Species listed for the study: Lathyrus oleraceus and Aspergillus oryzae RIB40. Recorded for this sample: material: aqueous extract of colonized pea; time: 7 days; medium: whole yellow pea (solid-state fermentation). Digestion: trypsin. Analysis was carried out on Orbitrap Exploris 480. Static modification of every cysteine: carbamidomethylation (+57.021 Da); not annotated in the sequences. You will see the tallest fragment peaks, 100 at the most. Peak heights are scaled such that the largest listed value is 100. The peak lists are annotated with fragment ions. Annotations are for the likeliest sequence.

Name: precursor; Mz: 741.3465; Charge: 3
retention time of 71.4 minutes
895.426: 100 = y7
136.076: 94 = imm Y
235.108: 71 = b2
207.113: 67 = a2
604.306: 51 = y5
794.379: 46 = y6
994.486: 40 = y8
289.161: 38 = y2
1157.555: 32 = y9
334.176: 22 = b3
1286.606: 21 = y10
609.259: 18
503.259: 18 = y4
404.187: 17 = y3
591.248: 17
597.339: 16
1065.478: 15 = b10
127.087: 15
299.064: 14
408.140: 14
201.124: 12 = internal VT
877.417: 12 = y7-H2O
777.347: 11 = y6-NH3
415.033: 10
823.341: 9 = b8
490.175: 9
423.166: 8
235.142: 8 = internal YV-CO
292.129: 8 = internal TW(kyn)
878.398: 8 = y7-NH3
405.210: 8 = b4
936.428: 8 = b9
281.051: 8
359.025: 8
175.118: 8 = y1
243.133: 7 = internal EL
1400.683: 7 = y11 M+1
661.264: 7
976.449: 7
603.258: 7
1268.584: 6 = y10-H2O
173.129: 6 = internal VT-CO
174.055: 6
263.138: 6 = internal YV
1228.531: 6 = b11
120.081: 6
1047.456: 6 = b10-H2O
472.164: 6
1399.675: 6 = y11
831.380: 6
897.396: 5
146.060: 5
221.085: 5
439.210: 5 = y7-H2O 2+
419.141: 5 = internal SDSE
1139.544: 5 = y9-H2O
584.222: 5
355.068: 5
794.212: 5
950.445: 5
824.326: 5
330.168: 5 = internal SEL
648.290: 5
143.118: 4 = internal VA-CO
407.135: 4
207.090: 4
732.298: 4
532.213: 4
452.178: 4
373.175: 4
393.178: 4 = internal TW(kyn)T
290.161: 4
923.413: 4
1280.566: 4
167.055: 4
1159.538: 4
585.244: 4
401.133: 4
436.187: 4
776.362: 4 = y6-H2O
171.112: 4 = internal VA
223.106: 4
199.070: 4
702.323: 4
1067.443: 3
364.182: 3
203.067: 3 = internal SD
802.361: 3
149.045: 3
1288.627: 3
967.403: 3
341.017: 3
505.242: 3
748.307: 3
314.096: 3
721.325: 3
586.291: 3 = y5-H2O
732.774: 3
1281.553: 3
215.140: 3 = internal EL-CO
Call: AYVASDSELEYVTW(kyn)TVDNR [good]
Mods: oxidation to kynurenine on W14
Formula: C97H144N24O36
Monoisotopic mass: 2221.0175 Da
Mass error: +0.1 ppm
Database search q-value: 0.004
Source protein: Dipeptidyl peptidase 4 (dpp4, Q2UH35)
Location: 551-569